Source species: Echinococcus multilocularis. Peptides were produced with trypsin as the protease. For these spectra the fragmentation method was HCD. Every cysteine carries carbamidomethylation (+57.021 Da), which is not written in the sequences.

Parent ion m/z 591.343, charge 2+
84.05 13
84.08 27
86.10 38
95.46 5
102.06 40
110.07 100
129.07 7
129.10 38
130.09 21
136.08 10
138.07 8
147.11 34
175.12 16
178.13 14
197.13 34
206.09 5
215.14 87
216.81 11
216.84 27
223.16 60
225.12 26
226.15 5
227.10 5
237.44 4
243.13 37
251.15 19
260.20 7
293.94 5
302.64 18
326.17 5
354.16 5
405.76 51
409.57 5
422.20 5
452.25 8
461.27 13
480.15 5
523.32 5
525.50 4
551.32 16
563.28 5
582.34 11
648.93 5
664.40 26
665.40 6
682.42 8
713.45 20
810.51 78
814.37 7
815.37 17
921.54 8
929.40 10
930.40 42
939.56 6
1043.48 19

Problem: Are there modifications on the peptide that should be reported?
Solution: Modifications to report: none.

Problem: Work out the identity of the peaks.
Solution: 215.14 [a2], 810.51 [y7], 405.76 [y7^2+], 102.06 [a1], 86.10 [imm L/I], 129.10 [y1-H2O], 243.13 [b2], 147.11 [y1], 84.08 [imm K-NH3], 664.40 [internal PPKEVI], 225.12 [b2-H2O], 130.09 [y1-NH3], 713.45 [y6], 551.32 [internal PPKEV], 461.27 [y8-H2O^2+], 84.05 [imm E-H2O], 582.34 [p-H2O^2+], 921.54 [y8-H2O], 452.25 [internal EPPK], 260.20 [y2], 939.56 [y8], 354.16 [b3-H2O], 226.15 [internal PK], 227.10 [internal EP]

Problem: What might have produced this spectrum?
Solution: ELEPPKEVIK
P(correct): 99%

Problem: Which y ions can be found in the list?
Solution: y1, y2, y6, y7 and y8.